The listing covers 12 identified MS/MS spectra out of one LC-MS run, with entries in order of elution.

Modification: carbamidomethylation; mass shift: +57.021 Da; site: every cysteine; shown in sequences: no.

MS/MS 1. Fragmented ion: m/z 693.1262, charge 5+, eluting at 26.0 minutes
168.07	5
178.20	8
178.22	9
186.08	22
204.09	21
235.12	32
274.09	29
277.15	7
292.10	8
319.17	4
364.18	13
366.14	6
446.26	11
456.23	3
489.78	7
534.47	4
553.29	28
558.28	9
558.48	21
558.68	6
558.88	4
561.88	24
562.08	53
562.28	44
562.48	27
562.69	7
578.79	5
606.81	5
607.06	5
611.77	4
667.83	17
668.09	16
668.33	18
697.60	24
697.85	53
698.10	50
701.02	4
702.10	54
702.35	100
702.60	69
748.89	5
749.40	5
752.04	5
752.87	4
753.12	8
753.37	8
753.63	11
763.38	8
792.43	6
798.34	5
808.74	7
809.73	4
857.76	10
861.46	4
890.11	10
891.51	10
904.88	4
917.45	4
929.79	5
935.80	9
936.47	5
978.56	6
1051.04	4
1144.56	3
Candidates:
1) HPFHWGGHEHSSTTTKSPLKPHGSR + O-linked sugar of composition HexNAc1Hex1NeuAc1 (+656.228 Da) (site open) (90%)
Assigned peaks: 168.07 oxonium HexNAc-2H2O, 186.08 oxonium HexNAc-H2O, 204.09 oxonium HexNAc, 235.12 b2, 274.09 oxonium NeuAc-H2O, 277.15 y5^2, 292.10 oxonium NeuAc, 319.17 y3, 364.18 b3-H2O, 366.14 oxonium HexHexNAc, 446.26 y8^2, 456.23 y4, 489.78 y9^2, 534.47 y24^5, 553.29 y5, 561.88 Y0^5, 562.08 Y0^5 M+1, 562.28 Y0^5 M+2, 562.48 Y0^5 M+3, 611.77 b10^2, 701.02 y20^3, 702.10 Y0^4, 702.35 Y0^4 M+1, 702.60 Y0^4 M+2, 752.87 Y1^4, 753.12 Y1^4 M+1, 753.37 Y1^4 M+2, 753.63 Y1^4 M+3, 792.43 y15^2, 808.74 y22^3, 857.76 y23^3, 890.11 y24^3, 891.51 y8, 935.80 Y0^3, 978.56 y9, 1051.04 y20^2

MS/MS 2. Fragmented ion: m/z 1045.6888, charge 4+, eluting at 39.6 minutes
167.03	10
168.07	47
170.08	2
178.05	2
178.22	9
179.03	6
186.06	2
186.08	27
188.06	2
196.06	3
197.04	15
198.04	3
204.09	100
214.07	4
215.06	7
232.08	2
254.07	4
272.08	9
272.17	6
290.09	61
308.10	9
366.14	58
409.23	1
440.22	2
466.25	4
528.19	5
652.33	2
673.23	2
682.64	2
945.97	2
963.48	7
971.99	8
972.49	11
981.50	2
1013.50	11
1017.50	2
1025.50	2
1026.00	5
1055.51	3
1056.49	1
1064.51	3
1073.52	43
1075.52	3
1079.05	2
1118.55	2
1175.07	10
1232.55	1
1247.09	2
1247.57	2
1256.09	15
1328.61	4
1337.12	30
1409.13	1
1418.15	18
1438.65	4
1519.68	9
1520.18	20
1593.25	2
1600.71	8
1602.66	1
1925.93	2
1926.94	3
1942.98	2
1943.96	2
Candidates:
1) YLYLASN[+2236.7623]HSNKWGHPR (90%)
Assigned peaks: 168.07 oxonium HexNAc-2H2O, 186.08 oxonium HexNAc-H2O, 204.09 oxonium HexNAc, 272.17 y2, 290.09 oxonium NeuGc-H2O, 308.10 oxonium NeuGc, 366.14 oxonium HexHexNAc, 409.23 y3, 440.22 b3, 466.25 y4, 528.19 oxonium Hex2HexNAc, 652.33 y5, 971.99 Y0^2, 972.49 Y0^2 M+1, 981.50 y8, 1073.52 Y1^2, 1175.07 Y2^2, 1256.09 Y3^2, 1337.12 Y4^2, 1418.15 Y5^2, 1942.98 Y0

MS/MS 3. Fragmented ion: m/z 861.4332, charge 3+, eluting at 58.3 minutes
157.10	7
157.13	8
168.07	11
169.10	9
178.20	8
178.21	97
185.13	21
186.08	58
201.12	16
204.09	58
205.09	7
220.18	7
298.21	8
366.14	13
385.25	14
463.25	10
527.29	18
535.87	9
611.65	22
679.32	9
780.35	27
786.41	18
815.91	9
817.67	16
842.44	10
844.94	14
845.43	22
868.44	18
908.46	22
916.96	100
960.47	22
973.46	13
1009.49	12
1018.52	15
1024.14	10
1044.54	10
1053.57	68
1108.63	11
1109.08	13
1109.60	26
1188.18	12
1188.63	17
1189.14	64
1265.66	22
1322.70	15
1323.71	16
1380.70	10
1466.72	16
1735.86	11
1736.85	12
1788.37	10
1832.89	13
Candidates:
1) LAISPPATSNPDPAVSHVTNTK with O-linked sugar of composition HexNAc1Hex1 (+365.132 Da); the site is not settled (90%)
Assigned peaks: 157.13 a2, 168.07 oxonium HexNAc-2H2O, 169.10 internal-PA, 185.13 b2, 186.08 oxonium HexNAc-H2O, 201.12 internal-IS, 204.09 oxonium HexNAc, 298.21 b3, 366.14 oxonium HexHexNAc, 385.25 b4, 463.25 y4, 527.29 y10^2, 786.41 y7, 868.44 y17^2, 908.46 y18-NH3^2, 916.96 y18^2, 960.47 y19^2, 1053.57 y10, 1109.08 Y0^2, 1265.66 y12, 1466.72 y14, 1735.86 y17, 1832.89 y18

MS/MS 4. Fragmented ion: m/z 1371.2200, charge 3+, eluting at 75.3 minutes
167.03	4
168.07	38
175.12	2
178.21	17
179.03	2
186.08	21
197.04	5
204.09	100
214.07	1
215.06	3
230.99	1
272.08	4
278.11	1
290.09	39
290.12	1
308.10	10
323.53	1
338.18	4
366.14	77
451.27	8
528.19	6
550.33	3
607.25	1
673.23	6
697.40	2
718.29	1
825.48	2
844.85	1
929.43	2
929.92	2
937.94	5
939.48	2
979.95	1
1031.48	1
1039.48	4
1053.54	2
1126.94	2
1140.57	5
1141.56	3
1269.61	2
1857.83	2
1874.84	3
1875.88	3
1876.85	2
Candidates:
1) YNSQN[+2236.7623]QSNNQFVLYR (90%)
Assigned peaks: 168.07 oxonium HexNAc-2H2O, 175.12 y1, 186.08 oxonium HexNAc-H2O, 204.09 oxonium HexNAc, 278.11 b2, 290.09 oxonium NeuGc-H2O, 308.10 oxonium NeuGc, 338.18 y2, 366.14 oxonium HexHexNAc, 451.27 y3, 528.19 oxonium Hex2HexNAc, 550.33 y4, 607.25 b5, 697.40 y5, 718.29 b6-NH3, 825.48 y6, 937.94 Y0^2, 1039.48 Y1^2, 1053.54 y8, 1140.57 y9, 1874.84 Y0

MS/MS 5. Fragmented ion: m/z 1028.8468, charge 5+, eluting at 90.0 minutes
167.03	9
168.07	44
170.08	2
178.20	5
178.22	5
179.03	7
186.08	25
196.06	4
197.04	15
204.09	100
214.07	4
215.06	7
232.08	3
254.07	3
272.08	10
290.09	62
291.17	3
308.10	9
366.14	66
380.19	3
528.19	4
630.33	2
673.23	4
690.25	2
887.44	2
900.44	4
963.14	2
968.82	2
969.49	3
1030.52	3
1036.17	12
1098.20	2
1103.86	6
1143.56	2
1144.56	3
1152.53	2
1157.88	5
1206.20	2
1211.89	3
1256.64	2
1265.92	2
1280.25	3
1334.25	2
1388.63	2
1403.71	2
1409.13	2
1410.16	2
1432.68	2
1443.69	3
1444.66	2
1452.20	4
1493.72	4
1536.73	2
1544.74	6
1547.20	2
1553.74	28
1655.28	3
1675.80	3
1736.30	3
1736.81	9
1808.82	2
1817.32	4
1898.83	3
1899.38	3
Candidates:
1) ELHHLQEQN[+2236.7623]VSNAFLDKGEFYIGSK (90%)
Assigned peaks: 168.07 oxonium HexNAc-2H2O, 186.08 oxonium HexNAc-H2O, 204.09 oxonium HexNAc, 290.09 oxonium NeuGc-H2O, 291.17 y3, 308.10 oxonium NeuGc, 366.14 oxonium HexHexNAc, 380.19 b3, 528.19 oxonium Hex2HexNAc, 630.33 b5, 887.44 b7, 900.44 y8, 1036.17 Y1^3, 1103.86 Y2^3, 1143.56 y10, 1144.56 y10 M+1, 1157.88 Y3^3, 1211.89 Y4^3, 1256.64 y11, 1265.92 Y5^3, 1403.71 y12, 1452.20 Y0^2, 1553.74 Y1^2, 1655.28 Y2^2, 1675.80 y15, 1736.30 Y3^2, 1736.81 Y3^2 M+1, 1817.32 Y4^2

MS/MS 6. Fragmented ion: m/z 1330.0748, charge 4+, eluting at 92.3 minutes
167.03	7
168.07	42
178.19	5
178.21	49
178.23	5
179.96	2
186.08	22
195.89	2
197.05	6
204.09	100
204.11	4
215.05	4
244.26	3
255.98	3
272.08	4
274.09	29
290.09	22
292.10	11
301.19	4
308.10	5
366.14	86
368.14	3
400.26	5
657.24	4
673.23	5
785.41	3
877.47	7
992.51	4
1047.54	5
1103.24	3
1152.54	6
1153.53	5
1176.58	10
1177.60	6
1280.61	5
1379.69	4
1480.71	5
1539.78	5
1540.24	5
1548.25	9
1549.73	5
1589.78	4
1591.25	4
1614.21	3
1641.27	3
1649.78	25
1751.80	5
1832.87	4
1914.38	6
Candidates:
1) LSVDKNQYVEPEN[+2220.7674]VTVQCDSGYGIVGPK at M+1 (90%)
Assigned peaks: 168.07 oxonium HexNAc-2H2O, 186.08 oxonium HexNAc-H2O, 204.09 oxonium HexNAc, 274.09 oxonium NeuAc-H2O, 290.09 oxonium NeuGc-H2O, 292.10 oxonium NeuAc, 301.19 y3, 308.10 oxonium NeuGc, 366.14 oxonium HexHexNAc, 400.26 y4, 657.24 oxonium HexHexNAcNeuAc, 785.41 b7, 877.47 y9, 992.51 y10, 1047.54 b9, 1152.54 y11, 1153.53 b20^2, 1176.58 b10, 1280.61 y12, 1379.69 y13, 1480.71 y14, 1548.25 Y0^2, 1649.78 Y1^2

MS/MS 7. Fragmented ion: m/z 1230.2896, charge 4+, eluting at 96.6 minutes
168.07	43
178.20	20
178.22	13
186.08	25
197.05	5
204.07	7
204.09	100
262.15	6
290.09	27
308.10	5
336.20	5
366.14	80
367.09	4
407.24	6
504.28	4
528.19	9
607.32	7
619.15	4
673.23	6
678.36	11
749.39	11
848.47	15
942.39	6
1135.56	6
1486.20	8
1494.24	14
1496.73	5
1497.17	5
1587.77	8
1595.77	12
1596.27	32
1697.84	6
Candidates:
1) VVHAAEAAVTAFNAQNN[+1929.6719]GSNFQLEEISR at M+1 (90%)
Assigned peaks: 168.07 oxonium HexNAc-2H2O, 186.08 oxonium HexNAc-H2O, 204.09 oxonium HexNAc, 262.15 y2, 290.09 oxonium NeuGc-H2O, 308.10 oxonium NeuGc, 336.20 b3, 366.14 oxonium HexHexNAc, 407.24 b4, 504.28 y4, 528.19 oxonium Hex2HexNAc, 607.32 b6, 678.36 b7, 749.39 b8, 848.47 b9, 1135.56 y9, 1494.24 Y0^2, 1595.77 Y1^2, 1596.27 Y1^2 M+1

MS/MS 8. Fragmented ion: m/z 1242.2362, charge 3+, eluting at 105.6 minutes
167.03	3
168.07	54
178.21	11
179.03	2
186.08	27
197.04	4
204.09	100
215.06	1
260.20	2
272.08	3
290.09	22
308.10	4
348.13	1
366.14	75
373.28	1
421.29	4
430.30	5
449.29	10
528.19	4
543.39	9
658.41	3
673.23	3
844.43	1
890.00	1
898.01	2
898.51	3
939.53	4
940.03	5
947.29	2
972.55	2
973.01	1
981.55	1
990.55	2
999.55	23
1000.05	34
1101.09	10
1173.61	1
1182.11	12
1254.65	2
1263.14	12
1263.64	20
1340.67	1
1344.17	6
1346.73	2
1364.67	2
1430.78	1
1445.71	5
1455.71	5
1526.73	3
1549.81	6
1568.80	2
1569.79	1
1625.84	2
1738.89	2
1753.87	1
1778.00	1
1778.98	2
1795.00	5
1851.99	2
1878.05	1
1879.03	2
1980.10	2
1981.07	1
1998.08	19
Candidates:
1) VVLHPN[+1929.6719]YSQVDIGLIK (90%)
Assigned peaks: 168.07 oxonium HexNAc-2H2O, 186.08 oxonium HexNAc-H2O, 204.09 oxonium HexNAc, 260.20 y2, 290.09 oxonium NeuGc-H2O, 308.10 oxonium NeuGc, 366.14 oxonium HexHexNAc, 373.28 y3, 421.29 a4, 430.30 y4, 449.29 b4, 528.19 oxonium Hex2HexNAc, 543.39 y5, 658.41 y6, 898.01 Y0^2, 898.51 Y0^2 M+1, 999.55 Y1^2, 1000.05 Y1^2 M+1, 1101.09 Y2^2, 1182.11 Y3^2, 1263.14 Y4^2, 1263.64 Y4^2 M+1, 1344.17 Y5^2, 1346.73 y12, 1998.08 Y1

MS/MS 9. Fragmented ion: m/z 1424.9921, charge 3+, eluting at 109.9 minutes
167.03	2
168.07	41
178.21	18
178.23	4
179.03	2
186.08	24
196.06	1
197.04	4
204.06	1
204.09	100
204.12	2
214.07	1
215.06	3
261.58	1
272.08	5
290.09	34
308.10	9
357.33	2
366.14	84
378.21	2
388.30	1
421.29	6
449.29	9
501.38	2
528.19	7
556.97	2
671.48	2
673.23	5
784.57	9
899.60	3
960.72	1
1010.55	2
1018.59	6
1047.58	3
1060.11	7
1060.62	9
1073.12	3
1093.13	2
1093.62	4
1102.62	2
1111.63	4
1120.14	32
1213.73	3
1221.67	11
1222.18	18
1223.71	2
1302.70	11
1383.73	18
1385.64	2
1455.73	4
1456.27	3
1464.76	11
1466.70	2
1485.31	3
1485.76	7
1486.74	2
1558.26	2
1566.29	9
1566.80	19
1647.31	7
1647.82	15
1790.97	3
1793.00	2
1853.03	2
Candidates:
1) VVLHPN[+2236.7623]YSQVDIGLIKLK (90%)
Assigned peaks: 168.07 oxonium HexNAc-2H2O, 186.08 oxonium HexNAc-H2O, 204.09 oxonium HexNAc, 290.09 oxonium NeuGc-H2O, 308.10 oxonium NeuGc, 366.14 oxonium HexHexNAc, 388.30 y3, 421.29 a4, 449.29 b4, 501.38 y4, 528.19 oxonium Hex2HexNAc, 671.48 y6, 784.57 y7, 899.60 y8, 1018.59 Y0^2, 1120.14 Y1^2, 1221.67 Y2^2, 1222.18 Y2^2 M+1, 1302.70 Y3^2, 1383.73 Y4^2, 1464.76 Y5^2

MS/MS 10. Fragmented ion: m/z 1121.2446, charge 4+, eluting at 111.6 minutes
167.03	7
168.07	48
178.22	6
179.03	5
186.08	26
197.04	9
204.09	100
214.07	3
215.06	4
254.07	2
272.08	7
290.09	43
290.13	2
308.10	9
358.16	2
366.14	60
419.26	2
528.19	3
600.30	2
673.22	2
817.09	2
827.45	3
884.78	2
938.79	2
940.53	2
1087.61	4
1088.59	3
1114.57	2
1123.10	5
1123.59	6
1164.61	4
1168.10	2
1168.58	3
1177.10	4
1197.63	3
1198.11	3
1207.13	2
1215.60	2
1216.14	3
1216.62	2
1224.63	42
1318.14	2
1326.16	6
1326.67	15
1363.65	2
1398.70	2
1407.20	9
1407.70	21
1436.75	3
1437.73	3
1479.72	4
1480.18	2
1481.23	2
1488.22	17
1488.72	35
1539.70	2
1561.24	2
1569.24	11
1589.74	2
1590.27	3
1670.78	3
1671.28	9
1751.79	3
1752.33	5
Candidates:
1) DLEIEKVLFHPDYN[+2236.7623]ISGKK (90%)
Assigned peaks: 168.07 oxonium HexNAc-2H2O, 186.08 oxonium HexNAc-H2O, 204.09 oxonium HexNAc, 290.09 oxonium NeuGc-H2O, 308.10 oxonium NeuGc, 358.16 b3, 366.14 oxonium HexHexNAc, 419.26 y4, 528.19 oxonium Hex2HexNAc, 600.30 b5, 827.45 b7, 940.53 b8, 1087.61 b9, 1123.10 Y0^2, 1224.63 Y1^2, 1407.20 Y3^2, 1407.70 Y3^2 M+1, 1436.75 b12, 1488.22 Y4^2, 1488.72 Y4^2 M+1

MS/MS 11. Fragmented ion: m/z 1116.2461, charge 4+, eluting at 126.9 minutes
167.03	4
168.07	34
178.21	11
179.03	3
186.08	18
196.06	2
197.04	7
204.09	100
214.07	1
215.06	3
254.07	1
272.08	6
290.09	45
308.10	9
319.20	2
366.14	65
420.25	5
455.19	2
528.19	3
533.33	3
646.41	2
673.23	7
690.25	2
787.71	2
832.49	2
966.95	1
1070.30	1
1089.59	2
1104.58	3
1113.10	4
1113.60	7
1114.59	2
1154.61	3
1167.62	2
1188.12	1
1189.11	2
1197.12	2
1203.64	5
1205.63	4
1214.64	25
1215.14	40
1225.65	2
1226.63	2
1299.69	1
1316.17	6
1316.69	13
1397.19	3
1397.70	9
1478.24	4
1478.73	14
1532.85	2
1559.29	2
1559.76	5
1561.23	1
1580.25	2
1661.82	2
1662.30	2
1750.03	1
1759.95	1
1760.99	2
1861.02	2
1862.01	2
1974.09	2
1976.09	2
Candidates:
1) HN[+2236.7623]LTTGATLINEQWLLTTAK (90%)
Assigned peaks: 168.07 oxonium HexNAc-2H2O, 186.08 oxonium HexNAc-H2O, 204.09 oxonium HexNAc, 290.09 oxonium NeuGc-H2O, 308.10 oxonium NeuGc, 319.20 y3, 366.14 oxonium HexHexNAc, 420.25 y4, 528.19 oxonium Hex2HexNAc, 533.33 y5, 646.41 y6, 832.49 y7, 1089.59 y9, 1113.10 Y0^2, 1113.60 Y0^2 M+1, 1203.64 y10, 1214.64 Y1^2, 1215.14 Y1^2 M+1, 1299.69 y11-NH3, 1316.17 Y2^2, 1316.69 Y2^2 M+1, 1397.19 Y3^2, 1397.70 Y3^2 M+1, 1478.24 Y4^2, 1478.73 Y4^2 M+1, 1759.95 y16, 1861.02 y17, 1862.01 y17 M+1, 1974.09 y18

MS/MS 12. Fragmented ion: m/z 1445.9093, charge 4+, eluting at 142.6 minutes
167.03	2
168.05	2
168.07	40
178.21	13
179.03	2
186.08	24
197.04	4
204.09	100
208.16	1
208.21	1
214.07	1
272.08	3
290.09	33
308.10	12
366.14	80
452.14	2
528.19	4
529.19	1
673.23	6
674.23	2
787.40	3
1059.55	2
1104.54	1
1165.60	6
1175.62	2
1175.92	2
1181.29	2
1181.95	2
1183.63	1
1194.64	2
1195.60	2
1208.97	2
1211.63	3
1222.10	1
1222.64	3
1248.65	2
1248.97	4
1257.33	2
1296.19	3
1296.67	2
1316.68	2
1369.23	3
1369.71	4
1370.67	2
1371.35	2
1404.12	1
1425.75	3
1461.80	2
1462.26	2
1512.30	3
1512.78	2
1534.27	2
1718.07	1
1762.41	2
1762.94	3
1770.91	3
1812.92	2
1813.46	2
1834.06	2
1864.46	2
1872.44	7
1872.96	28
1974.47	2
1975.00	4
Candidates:
1) YLGNATAIFFLPDEGKLQHLENELTHDIITK plus an N-glycan near 2239 Da; its composition is open, taking the precursor as the M+1 isotope peak (90%)
Assigned peaks: 168.07 oxonium HexNAc-2H2O, 186.08 oxonium HexNAc-H2O, 204.09 oxonium HexNAc, 366.14 oxonium HexHexNAc, 528.19 oxonium Hex2HexNAc, 787.40 b8-NH3, 1059.55 y18^2, 1165.60 y20^2, 1183.63 y10, 1194.64 b11-NH3, 1211.63 b11, 1248.65 Y1^3, 1369.23 y23^2, 1425.75 y12, 1534.27 b27^2, 1770.91 Y0^2, 1872.44 Y1^2, 1872.96 Y1^2 M+1

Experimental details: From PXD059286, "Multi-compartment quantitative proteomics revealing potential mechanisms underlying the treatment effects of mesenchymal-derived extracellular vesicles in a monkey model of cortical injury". Biological source: Macaca mulatta. Experimental condition: material: depleted plasma; health: cortical injury of primary motor cortex; time: 14 days after injury (before second infusion). The enzyme used for digestion was trypsin. Run on Orbitrap Fusion Lumos, fragmented with HCD.